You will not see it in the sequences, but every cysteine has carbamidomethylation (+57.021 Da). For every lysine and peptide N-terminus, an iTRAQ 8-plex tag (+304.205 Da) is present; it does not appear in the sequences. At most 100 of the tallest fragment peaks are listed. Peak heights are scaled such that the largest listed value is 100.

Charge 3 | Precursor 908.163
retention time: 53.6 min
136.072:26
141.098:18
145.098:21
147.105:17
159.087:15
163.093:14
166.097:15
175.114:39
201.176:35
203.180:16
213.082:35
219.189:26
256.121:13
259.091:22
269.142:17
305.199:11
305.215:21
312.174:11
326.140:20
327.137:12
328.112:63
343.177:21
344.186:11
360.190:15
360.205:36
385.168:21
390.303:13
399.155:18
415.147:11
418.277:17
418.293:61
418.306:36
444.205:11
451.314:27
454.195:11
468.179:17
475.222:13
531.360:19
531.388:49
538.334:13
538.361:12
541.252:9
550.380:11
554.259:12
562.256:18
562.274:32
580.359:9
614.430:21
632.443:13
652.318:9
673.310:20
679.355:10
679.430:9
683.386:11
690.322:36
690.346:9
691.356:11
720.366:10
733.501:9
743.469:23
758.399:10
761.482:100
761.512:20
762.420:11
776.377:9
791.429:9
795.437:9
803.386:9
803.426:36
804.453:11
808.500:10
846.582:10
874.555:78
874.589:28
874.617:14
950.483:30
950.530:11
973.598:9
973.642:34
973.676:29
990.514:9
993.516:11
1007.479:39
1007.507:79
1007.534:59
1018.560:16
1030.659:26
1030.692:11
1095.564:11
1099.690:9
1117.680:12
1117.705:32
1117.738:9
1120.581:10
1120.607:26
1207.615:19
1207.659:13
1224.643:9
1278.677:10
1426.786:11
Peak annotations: 360.205 [y(3)] | 475.222 [y(4)] | 562.256 [y(5)] | 690.322 [y(6)] | 803.386 [y(7)] | 950.483 [y(8)] | 1007.479 [y(9)] | 1120.581 [y(10)] | 1207.615 [y(11)] | 1278.677 [y(12)] | 418.293 [b(1)] | 531.388 [b(2)] | 632.443 [b(3)] | 761.482 [b(4)] | 874.555 [b(5)] | 973.642 [b(6)] | 1030.659 [b(7)] | 1117.680 [b(8)] | 343.177 [y(3)-NH3] | 614.430 [b(3)-H2O] | 743.469 [b(4)-H2O] | 1099.690 [b(8)-H2O] | 1426.786 [b(11)-H2O] | 390.303 [a(1)] | 344.186 [int. ITE] | 399.155 [int. PDDA] | 415.147 [int. SPDD] | 305.215 [tag ion]
Interpretation: LITELVGSPDDASLGFLQSDNAR
Posterior probability: 99%
Modifications: only the fixed ones | Formula: C111[13C]7H192N31[15N]O41 | Theoretical neutral mass: 2721.4128 Da | From protein: mitogen-activated protein kinase (Ahy_B02g057374, A0A445ABY8) | Organism: Arachis hypogaea | Neutral mass: 2721.467 Da

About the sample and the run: Organism: Arachis hypogaea. Sample details: run type: fraction series; material: shell; extract: high-pH reversed-phase peptide fraction; itraq channels: mixed treatment conditions. Peptides were produced with trypsin as the protease. The measurements were made on TripleTOF 5600.